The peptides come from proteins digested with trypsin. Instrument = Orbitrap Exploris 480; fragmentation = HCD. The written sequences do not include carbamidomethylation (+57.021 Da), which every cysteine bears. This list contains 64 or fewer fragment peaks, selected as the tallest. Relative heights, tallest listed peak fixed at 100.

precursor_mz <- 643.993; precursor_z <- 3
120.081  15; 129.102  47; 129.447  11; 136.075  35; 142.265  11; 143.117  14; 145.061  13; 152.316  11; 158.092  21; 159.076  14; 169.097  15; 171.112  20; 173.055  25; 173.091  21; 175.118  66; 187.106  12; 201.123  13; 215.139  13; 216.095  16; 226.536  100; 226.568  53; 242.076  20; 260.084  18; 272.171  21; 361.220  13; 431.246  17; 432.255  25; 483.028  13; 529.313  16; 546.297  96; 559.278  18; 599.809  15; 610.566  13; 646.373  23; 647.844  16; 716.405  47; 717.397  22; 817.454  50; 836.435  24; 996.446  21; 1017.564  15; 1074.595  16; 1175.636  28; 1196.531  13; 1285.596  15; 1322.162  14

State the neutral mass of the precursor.
It is 1928.957 Da, since (m/z − 1.00728) × 3 gives that value.

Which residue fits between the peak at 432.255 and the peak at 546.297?
They sit 114.042 apart, and that matches asparagine (N) (residue mass 114.043).

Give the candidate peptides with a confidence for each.
DGSTTGVHTGTVTAVNASVR - near certain

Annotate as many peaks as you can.
y1 at 175.118 | y3 at 361.220 | y4 at 432.255 | y5 at 546.297 | y7 at 716.405 | y8 at 817.454 | y10 at 1017.564 | y11 at 1074.595 | y12 at 1175.636 | b2 at 173.055 | b3 at 260.084 | b14 at 1285.596 | y1-NH3 at 158.092 | y13-H2O²⁺ at 647.844 | b3-H2O at 242.076 | b11-H2O at 996.446 | a2 at 145.061 | internal AV-CO at 143.117 | internal TG at 159.076 | internal SV-H2O at 169.097 | internal AV at 171.112 | internal TA at 173.091 | internal SV at 187.106 | internal TV at 201.123

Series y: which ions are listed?
y1, y3, y4, y5, y7, y8, y10, y11 and y12.

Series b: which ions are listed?
b2, b3 and b14.

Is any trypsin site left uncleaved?
Count: 0.

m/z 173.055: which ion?
m/z 173.055 is due to b2, that is, the first 2 residues (DG), charge 1+.